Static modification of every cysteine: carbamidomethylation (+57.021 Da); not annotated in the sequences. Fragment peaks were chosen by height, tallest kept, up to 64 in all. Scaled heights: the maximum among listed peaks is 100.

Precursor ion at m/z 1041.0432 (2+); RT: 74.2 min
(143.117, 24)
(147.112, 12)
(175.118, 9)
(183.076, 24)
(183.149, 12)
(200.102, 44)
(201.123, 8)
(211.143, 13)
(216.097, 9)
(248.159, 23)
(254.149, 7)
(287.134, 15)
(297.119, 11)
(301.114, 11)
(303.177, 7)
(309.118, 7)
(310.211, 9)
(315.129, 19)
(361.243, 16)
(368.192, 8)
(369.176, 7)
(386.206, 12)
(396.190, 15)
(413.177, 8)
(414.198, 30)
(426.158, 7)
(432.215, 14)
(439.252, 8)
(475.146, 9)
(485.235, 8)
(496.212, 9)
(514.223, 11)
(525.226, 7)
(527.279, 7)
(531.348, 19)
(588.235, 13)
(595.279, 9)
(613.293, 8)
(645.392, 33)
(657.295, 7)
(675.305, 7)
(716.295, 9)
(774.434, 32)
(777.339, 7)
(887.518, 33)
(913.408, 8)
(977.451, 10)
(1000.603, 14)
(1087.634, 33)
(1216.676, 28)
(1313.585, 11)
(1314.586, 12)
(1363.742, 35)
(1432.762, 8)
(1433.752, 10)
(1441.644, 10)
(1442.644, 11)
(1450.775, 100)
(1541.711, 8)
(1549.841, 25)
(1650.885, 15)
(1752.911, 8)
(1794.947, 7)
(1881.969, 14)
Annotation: y(1) (147.11) | b(2)-NH3 (183.08) | b(2) (200.10) | internal TV (201.12) | internal QS (216.10) | y(2) (248.16) | b(3) (287.13) | internal ENG (301.11) | y(3) (361.24) | b(5)-H2O (413.18) | internal LENG (414.20) | b(6)-H2O (514.22) | y(5) (531.35) | b(7)-H2O (613.29) | y(6) (645.39) | y(7) (774.43) | y(8) (887.52) | y(9) (1000.60) | y(10) (1087.63) | y(11) (1216.68) | y(12) (1363.74) | y(13)-H2O (1432.76) | y(13)-NH3 (1433.75) | y(13) (1450.78) | y(14) (1549.84) | y(15) (1650.89) | y(17) (1794.95) | y(18) (1881.97)
Putative IDs:
1. AQSGSTVSFESLLENGLITK: almost certain
Calculated mass: 2080.0688 Da | Backbone bonds with an ion: 16 of 19 | Organism: Phaeodactylum tricornutum | Order not shown by the fragments: A1-Q2, G4-S5, G16-L17

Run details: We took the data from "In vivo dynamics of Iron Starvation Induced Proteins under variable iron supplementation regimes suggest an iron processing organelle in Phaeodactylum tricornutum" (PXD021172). The sample comes from Phaeodactylum tricornutum. Experimental condition: material: cells. The sample was digested using trypsin. The data come from Q Exactive Plus.